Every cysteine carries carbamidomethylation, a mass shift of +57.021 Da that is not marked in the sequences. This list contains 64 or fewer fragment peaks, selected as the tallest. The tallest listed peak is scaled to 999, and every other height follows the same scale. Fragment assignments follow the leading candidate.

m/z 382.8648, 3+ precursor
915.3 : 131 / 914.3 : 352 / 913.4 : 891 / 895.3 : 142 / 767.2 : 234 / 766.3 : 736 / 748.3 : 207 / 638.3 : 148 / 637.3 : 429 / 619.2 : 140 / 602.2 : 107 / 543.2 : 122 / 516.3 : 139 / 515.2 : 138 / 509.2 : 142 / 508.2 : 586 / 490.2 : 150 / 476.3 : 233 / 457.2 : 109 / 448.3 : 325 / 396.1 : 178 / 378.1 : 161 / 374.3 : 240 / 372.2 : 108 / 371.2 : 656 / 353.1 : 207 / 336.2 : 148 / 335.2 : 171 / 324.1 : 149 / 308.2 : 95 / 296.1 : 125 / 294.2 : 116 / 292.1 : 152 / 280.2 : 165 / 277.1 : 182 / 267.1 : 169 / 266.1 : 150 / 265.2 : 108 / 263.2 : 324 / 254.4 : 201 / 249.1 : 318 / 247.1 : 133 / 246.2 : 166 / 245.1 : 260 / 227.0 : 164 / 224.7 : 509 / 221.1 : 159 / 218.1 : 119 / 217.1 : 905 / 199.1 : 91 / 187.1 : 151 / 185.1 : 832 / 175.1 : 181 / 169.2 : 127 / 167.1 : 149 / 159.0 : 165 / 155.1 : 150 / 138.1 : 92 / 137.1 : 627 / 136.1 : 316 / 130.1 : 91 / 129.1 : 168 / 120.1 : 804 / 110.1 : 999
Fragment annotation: y_1 +R(+10.01) 185.1, y_2 +W 371.2, y_3 +H 508.2, y_4 +E 637.3, y_5 +E 766.3, y_6 +F 913.4, y_6(2+) 457.2, y_1-18 167.1, y_3-18 490.2, b_2-17 217.1, y_2-18 or a_3 353.1, imm. H 110.1, imm. F 120.1, imm. W 159.0, y_2 13C 372.2, y_3 13C 509.2, y_4 13C 638.3, y_5 13C 767.2, y_6 13C 914.3
Peptide: K(+8.01)PFEEHWR(+10.01)
Estimated confidence: firm
PTMs: a heavy SILAC label on K1 and a heavy SILAC label on R8
Monoisotopic mass: 1145.5737 Da
Error: -1.0 ppm
Share of listed intensity explained: 51%
Backbone bonds with an ion: 6 of 7
Protein: Succinate dehydrogenase [ubiquinone] flavoprotein subunit, mitochondrial (SDHA, P31040)
Position in protein: 616-623
Neutral mass: 1145.573 Da

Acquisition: The biological source of the sample is Homo sapiens. Spectra from Orbitrap Fusion. Fragment m/z values are accurate only to about 0.5.